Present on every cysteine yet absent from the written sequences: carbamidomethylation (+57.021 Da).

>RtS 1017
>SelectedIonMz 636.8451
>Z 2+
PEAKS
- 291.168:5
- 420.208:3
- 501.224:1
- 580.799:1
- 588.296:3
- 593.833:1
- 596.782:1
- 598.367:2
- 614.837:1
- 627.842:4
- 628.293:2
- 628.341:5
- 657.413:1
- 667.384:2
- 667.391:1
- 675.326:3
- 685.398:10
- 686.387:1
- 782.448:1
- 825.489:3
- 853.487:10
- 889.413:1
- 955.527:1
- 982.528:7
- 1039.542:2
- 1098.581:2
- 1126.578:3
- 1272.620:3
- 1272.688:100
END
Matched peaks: 291.17 y3; 420.21 y4; 588.30 y6; 598.37 b5; 627.84 precursor-H2O^2; 628.34 precursor-NH3^2; 667.39 b6-H2O; 675.33 y7; 685.40 b6; 782.45 b7; 825.49 a8; 853.49 b8; 982.53 b9; 1039.54 b10; 1098.58 y11-H2O; 1126.58 b11; 1272.69 precursor
Peptide: RLNTLSPAEGSK (prob. 0.99)
Modified residues: none | Elemental formula: C53H93N17O19 | Precursor mass error: -6.1 ppm | Share of listed intensity explained: 90% | Bonds covered: 7 of 11 | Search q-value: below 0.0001 | Source protein: Large ribosomal subunit protein uL15 (rplO, P66072) | Protein positions: 2-13

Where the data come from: Species listed for the study: Saccharomyces cerevisiae and Escherichia coli str. K-12 substr. W3110. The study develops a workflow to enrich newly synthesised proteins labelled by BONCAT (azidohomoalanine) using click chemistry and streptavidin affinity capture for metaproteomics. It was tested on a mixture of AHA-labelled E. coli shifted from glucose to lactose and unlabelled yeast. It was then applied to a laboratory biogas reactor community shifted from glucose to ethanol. Sample details: extract: newly synthesised protein eluate (amino acid-blocked streptavidin beads). Proteins were cut into peptides with trypsin. The measurements were made on Bruker Daltonics timsTOF series.